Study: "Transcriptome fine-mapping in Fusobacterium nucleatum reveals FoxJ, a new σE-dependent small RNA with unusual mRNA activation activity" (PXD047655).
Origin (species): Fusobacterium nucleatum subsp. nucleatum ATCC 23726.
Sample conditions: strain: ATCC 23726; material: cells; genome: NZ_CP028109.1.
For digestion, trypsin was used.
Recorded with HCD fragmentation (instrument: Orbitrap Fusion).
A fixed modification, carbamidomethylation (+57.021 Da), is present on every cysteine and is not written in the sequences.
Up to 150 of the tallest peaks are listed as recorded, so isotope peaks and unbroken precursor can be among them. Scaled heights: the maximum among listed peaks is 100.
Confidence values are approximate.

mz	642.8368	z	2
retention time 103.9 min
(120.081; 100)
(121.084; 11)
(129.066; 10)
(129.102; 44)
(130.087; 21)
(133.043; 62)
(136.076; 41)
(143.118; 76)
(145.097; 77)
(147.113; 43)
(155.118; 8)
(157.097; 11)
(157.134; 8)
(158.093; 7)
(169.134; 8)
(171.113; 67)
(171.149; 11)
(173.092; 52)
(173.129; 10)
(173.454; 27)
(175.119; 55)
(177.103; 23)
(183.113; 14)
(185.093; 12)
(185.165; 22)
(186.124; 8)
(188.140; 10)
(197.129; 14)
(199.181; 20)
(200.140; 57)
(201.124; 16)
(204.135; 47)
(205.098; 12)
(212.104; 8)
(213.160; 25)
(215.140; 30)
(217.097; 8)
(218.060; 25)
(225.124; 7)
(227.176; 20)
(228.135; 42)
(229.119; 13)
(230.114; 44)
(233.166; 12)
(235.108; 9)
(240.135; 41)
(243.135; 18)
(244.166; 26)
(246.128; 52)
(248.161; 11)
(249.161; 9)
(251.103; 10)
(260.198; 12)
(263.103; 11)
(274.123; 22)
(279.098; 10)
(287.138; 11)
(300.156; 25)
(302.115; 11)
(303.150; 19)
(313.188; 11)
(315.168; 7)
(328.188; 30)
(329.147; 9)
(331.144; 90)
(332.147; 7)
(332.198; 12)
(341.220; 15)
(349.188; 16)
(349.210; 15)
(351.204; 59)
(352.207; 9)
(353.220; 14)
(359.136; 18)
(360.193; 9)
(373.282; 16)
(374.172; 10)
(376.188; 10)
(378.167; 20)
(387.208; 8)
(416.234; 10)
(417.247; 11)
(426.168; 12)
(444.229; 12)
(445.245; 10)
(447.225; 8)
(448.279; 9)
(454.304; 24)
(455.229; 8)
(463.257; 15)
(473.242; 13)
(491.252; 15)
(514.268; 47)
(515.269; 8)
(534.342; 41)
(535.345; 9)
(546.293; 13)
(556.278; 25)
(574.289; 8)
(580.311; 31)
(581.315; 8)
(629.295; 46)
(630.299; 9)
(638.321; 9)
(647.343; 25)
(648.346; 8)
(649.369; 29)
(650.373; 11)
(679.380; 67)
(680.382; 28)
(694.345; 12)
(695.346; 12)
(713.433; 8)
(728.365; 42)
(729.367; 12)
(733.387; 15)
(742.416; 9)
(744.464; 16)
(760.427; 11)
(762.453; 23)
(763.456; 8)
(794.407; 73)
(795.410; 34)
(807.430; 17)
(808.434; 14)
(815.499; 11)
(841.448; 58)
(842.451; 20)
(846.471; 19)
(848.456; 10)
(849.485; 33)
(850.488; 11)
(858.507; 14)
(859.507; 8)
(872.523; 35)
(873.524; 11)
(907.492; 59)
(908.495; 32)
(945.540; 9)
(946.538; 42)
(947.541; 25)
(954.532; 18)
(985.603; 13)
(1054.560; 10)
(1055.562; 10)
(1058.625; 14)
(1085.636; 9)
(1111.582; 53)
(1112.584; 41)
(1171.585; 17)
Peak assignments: 147.113 y1 +K; 204.135 y2 +G; 351.204 y3 +F; 514.268 y4 +Y; 629.295 y5 +D; 728.365 y6 +V; 841.448 y7 +L; 954.532 y8 +I; 1171.585 y10 +GC; 171.113 b2 +IG; 331.144 b3 +C; 444.229 b4 +I; 129.102 y1-H2O; 130.087 y1-NH3; 186.124 y2-H2O; 143.118 a2; 303.150 a3; 416.234 a4; 328.188 int LVD; 378.167 int VDY; 387.208 int CIL; 426.168 int DYF; 491.252 int LVDY; 120.081 immonium F; 133.043 immonium C(cam); 136.076 immonium Y; 121.084 immonium F 13C; 332.147 b3 13C; 352.207 y3 13C; 515.269 y4 13C; 630.299 y5 13C; 729.367 y6 13C; 842.451 y7 13C
Best candidate: IGCILVDYFGK [confident]
PTMs: only the fixed ones; Molecular formula: C60H93N13O16S; Calculated mass: 1283.6584 Da; Precursor mass error: +0.5 ppm; Cleavages seen: 10 of 10; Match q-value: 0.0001; Taxon: Fusobacterium nucleatum; Precursor neutral mass: 1283.659 Da; Order not shown by the fragments: none